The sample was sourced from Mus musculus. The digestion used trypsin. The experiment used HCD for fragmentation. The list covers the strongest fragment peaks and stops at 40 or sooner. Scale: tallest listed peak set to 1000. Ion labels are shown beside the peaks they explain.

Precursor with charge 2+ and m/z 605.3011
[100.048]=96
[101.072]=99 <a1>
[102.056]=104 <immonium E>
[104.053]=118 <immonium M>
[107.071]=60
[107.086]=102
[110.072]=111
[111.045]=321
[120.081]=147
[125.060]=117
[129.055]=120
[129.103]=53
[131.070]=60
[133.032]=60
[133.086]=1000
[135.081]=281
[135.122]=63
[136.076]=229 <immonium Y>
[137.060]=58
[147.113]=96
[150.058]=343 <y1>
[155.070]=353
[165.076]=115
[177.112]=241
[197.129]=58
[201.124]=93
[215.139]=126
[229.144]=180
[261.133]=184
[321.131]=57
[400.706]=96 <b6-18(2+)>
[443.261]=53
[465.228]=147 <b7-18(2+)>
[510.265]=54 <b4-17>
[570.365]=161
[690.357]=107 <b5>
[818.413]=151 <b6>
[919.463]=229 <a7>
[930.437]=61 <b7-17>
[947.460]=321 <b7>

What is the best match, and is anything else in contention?
QLREYQELM
Confidence in the match: 0.98